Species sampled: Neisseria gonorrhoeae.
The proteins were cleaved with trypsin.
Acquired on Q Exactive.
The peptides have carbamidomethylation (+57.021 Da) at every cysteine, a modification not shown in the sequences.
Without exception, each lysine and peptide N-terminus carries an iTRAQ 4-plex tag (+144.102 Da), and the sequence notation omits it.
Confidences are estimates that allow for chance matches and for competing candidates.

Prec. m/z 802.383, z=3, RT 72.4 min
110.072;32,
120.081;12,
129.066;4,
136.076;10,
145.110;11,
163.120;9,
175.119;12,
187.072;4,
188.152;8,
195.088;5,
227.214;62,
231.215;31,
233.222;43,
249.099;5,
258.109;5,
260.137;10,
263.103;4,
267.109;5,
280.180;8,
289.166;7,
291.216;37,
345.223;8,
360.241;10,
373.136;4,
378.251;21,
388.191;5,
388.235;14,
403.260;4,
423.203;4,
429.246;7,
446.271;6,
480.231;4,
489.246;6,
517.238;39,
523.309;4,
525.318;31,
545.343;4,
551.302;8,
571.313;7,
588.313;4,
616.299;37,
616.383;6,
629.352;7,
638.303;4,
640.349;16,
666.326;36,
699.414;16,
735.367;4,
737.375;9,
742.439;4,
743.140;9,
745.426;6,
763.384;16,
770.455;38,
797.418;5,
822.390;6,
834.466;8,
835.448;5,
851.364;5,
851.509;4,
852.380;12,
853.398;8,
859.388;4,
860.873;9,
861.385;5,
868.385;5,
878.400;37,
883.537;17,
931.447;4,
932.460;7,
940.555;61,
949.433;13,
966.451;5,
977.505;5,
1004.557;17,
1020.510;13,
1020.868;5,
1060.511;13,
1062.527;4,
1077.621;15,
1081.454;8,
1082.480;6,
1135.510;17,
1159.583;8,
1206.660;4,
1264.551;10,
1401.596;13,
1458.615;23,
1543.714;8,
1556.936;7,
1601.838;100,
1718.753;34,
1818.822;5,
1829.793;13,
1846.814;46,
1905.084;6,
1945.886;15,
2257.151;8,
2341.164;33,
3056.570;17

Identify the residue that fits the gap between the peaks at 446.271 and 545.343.
The gap comes to 99.072. The residue that fits is valine (V), residue mass 99.068.

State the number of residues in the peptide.
A total of 21 residues.

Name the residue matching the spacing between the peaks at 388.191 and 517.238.
The gap comes to 129.047. The residue that fits is glutamate (E), residue mass 129.043.

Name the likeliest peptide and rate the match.
DQEVFDAADEHGIAM[+15.9949]AVTGIR
Confidence: 0.90
Could also be: none found

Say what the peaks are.
H immonium at 110.072 | F immonium at 120.081 | cleaved tag at 145.110 | y1 at 175.119 | internal DAA at 258.109 | b1 at 260.137 | y3 at 345.223 | internal DAAD at 373.136 | b2 at 388.191 | y4-NH3 at 429.246 | y4 at 446.271 | a3 at 489.246 | b3 at 517.238 | y5 at 545.343 | y11^2 at 571.313 | a4 at 588.313 | b4 at 616.299 | y6 at 616.383 | y7-CH4SO at 699.414 | b5 at 763.384 | y8-CH4SO at 770.455 | y8 at 834.466 | b6-NH3 at 861.385 | b6 at 878.400 | y9-CH4SO at 883.537 | y10-CH4SO at 940.555 | b7 at 949.433 | y10 at 1004.557 | y11-CH4SO at 1077.621 | b9 at 1135.510 | y12-CH4SO at 1206.660 | b10 at 1264.551 | b11 at 1401.596 | b12 at 1458.615

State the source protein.
Bifunctional purine biosynthesis protein PurH (purH, Q5F6T1), residues 502 to 522.

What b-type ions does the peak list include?
b1, b2, b3, b4, b5, b6, b7, b9, b10, b11 and b12.

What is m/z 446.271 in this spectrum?
At m/z 446.271: y4, corresponding to the last 4 residues (TGIR), charge 1+.